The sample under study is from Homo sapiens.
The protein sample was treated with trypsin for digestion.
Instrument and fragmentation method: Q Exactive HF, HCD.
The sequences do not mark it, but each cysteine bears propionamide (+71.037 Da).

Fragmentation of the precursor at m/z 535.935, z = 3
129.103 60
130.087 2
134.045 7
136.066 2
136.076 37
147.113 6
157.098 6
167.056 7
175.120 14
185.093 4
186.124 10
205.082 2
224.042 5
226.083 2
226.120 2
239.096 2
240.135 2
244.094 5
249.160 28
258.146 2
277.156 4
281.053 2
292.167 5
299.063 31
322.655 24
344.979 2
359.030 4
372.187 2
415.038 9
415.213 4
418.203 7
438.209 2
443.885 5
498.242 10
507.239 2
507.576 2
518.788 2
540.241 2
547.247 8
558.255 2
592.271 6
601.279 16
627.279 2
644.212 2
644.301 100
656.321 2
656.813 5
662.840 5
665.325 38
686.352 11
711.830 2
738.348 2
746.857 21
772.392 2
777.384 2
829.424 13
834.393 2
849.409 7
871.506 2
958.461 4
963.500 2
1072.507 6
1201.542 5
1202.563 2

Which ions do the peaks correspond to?
- y1, 175.120
- y3, 418.203
- y4, 547.247
- y5, 644.301
- y5++, 322.655
- y6, 772.392
- y7, 829.424
- y7++, 415.213
- y8, 958.461
- y9, 1072.507
- y10, 1201.542
- y10++, 601.279
- y11++, 665.325
- y11+++, 443.885
- y12++, 746.857
- y12+++, 498.242
- b2, 277.156
- b6, 777.384
- b7, 834.393
- y5-NH3, 627.279
- y10-H2O++, 592.271
- y11-H2O++, 656.321
- y11-NH3++, 656.813
- y12-NH3++, 738.348
- a2, 249.160
- int. GK, 186.124
- int. EN-H2O, 226.083
- int. KE-H2O, 240.135
- int. EN, 244.094
- int. KE, 258.146
- int. YK, 292.167
- int. KEN, 372.187
- Imm-Y, 136.076

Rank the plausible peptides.
1. LYKENEGKPENER: near certain, 99%